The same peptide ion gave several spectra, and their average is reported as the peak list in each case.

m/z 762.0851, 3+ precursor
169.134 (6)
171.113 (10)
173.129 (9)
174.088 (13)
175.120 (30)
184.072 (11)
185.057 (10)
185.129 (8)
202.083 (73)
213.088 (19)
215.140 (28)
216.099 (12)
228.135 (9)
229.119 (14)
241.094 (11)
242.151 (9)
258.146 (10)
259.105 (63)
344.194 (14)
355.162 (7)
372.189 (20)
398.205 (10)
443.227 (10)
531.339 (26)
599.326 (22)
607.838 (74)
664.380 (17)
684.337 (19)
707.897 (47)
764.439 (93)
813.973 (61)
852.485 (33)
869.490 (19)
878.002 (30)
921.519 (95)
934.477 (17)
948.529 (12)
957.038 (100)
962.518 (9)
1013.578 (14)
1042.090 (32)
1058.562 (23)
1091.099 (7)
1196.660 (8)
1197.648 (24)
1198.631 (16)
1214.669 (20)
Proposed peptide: NSGLASQVISLPPFQVDLSRR
Confidence: 99%
Modifications: none | Elemental formula: C100H166N30O31 | Theoretical neutral mass: 2283.2335 Da | Share of listed intensity explained: 87% | Protein match: Transcriptional regulatory protein PhoP (phoP, P23836) | Location: 119-139 | Order not fixed by the main ion series: N1-S2, P12-D17, L18-R20
Interpreted peaks: 957.038 [y17++], 921.519 [y16++], 764.439 [y13++], 607.838 [y10++], 202.083 [b2], 259.105 [b3], 813.973 [y14++], 707.897 [y12++], 1042.090 [y19++], 175.120 [y1], 878.002 [y15++], 531.339 [y4], 1197.648 [y10-NH3], 599.326 [y10-NH3++], 372.189 [b4], 1214.669 [y10], 684.337 [internal PPFQVD], 869.490 [y15-NH3++], 664.380 [y11++], 1198.631 [y10-NH3 13C], 229.119 [internal DL], 1013.578 [y18++], 344.194 [a4], 174.088 [a2], 216.099 [internal SQ], 948.529 [y17-NH3++], 241.094 [b3-H2O], 184.072 [b2-H2O], 443.227 [b5], 171.113 [internal GL], 185.057 [b2-NH3], 258.146 [internal SGL], 228.135 [internal QV], 242.151 [internal GLA], 185.129 [internal LA], 1196.660 [y10-H2O], 355.162 [b4-NH3]

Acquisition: The sample material stems from Escherichia coli. Fragmentation used: HCD.